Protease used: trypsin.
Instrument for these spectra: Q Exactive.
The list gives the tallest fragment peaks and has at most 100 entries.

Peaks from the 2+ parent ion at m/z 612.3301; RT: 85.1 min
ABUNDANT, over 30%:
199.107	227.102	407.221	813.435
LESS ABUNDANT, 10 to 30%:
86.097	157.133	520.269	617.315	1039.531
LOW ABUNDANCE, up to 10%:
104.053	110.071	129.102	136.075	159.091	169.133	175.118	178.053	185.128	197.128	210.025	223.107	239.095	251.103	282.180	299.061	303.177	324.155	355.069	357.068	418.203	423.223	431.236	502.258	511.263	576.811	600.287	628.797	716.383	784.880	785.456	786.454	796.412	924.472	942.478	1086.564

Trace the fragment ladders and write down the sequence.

The precursor ion at m/z 612.3301 carries charge 2+, so its neutral mass is 1222.646 Da.

y ladder, starting at 19.018 for water plus a proton, read from the C-terminus:
y1 175.118: +156.100 = R
y2 303.177: +128.059 = Q
y3 431.236: +128.059 = Q
y4 617.315: +186.079 = W
y5 716.383: +99.068 = V
y6 813.435: +97.052 = P
y7 942.478: +129.043 = E
y8 1039.531: +97.053 = P
The whole peptide (MH+) lies 184.12 above the last y ion, matching possibly A + L/I (order not shown)

The b ladder begins at 1.007 (a proton) and is read from the N-terminus:
b2 185.128: +184.121 = possibly A + L/I (order not shown)
b3 282.180: +97.052 = P

Partial sequence: {184.121}PEPVWQQR.

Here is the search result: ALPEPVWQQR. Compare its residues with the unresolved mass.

184.121: AL, 184.121 by calculation
Calculated mass 1222.646 Da; observed 1222.646 Da.

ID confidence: 0.99
Peak annotations: imm. L/I at 86.097, a2 at 157.133, imm. W at 159.091, int. PV-28 at 169.133, y1 at 175.118, b2 at 185.128, int. PV at 197.128, int. PE-28 at 199.107, int. PE at 227.102, b3 at 282.180, y2 at 303.177, int. PEP at 324.155, y6(2+) at 407.221, int. PEPV at 423.223, y3 at 431.236, y8-18(2+) at 511.263, y8(2+) at 520.269, y9(2+) at 576.811, y4-17 at 600.287, y4 at 617.315, y5 at 716.383, y6-17 at 796.412, y6 at 813.435, y7-18 at 924.472, y7 at 942.478, y8 at 1039.531